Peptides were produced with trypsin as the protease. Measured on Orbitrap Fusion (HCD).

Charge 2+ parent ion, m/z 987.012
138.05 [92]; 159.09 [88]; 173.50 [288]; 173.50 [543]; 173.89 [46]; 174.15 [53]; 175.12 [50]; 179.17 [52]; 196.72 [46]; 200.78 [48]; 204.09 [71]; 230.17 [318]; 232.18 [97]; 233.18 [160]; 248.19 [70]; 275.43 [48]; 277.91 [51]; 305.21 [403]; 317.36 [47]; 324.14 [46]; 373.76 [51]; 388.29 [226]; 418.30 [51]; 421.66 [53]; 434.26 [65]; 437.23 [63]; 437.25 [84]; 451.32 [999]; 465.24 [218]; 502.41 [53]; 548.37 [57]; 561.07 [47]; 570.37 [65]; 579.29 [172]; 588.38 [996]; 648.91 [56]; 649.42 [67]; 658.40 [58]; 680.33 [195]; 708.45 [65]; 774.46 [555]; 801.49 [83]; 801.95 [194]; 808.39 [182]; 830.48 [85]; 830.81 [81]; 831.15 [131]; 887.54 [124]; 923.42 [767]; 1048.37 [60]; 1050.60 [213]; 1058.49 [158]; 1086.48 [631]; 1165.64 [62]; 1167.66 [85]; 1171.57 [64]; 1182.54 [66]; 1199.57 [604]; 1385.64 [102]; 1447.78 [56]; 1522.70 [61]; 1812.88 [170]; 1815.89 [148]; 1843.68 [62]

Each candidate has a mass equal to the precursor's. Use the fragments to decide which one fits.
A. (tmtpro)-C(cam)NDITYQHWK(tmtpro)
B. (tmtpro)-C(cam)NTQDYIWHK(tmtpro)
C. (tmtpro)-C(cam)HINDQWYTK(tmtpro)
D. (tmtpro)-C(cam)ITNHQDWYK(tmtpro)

Option: B; peptide: (tmtpro)-C(cam)NTQDYIWHK(tmtpro). In terms of matched b and y ions, the counts are 6 for A, 14 for B, 3 for C and 4 for D.

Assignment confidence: 0.99
Explained peaks:
* 451.32 = y(1)
* 588.38 = y(2)
* 774.46 = y(3)
* 887.54 = y(4)
* 1050.60 = y(5)
* 465.24 = b(1)
* 579.29 = b(2)
* 680.33 = b(3)
* 808.39 = b(4)
* 923.42 = b(5)
* 1086.48 = b(6)
* 1199.57 = b(7)
* 1385.64 = b(8)
* 1522.70 = b(9)
* 570.37 = y(2)-H2O
* 1182.54 = b(7)-NH3
* 437.25 = a(1)
* 1058.49 = a(6)
* 1171.57 = a(7)
* 324.14 = internal WH
* 437.23 = internal IWH
* 159.09 = imm W
* 305.21 = whole tag